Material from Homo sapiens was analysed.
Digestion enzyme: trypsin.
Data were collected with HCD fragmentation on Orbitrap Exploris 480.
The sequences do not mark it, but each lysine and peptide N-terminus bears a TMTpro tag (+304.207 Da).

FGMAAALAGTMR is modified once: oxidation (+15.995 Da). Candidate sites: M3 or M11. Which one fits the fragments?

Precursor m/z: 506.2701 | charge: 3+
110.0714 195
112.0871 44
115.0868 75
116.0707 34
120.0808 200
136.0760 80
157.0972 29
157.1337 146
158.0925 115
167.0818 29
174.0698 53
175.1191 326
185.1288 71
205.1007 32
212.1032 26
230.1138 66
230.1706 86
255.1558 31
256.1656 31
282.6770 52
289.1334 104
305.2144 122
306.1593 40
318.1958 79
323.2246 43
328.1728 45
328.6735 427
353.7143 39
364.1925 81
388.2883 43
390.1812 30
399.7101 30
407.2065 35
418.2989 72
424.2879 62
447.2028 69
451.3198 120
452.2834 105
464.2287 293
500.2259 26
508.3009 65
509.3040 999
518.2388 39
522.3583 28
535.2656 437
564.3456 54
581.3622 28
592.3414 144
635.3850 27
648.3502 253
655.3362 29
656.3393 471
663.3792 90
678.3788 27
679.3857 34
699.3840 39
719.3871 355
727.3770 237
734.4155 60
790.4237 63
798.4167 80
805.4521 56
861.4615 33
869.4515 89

Checked against y5 at 535.2656, b3 at 656.3393 and y7 at 719.3871: M3 fits, no fit for M11. The modification is located at M3, i.e. FGM[+15.9949]AAALAGTMR.

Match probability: 99%
Ion assignments:
175.1191 y1
306.1593 y2
407.2065 y3
464.2287 y4
535.2656 y5
648.3502 y6
719.3871 y7
790.4237 y8
861.4615 y9
452.2834 b1
509.3040 b2
656.3393 b3
727.3770 b4
798.4167 b5
869.4515 b6
158.0925 y1-NH3
289.1334 y2-NH3
390.1812 y3-NH3
447.2028 y4-NH3
518.2388 y5-NH3
592.3414 b3-CH4SO
663.3792 b4-CH4SO
734.4155 b5-CH4SO
805.4521 b6-CH4SO
424.2879 a1
699.3840 a4
157.1337 internal AL-CO
185.1288 internal AL
212.1032 internal AGT-H2O
230.1138 internal AGT
256.1656 internal AAL
112.0871 Imm-R-NH3
120.0808 Imm-F
305.2144 intact tag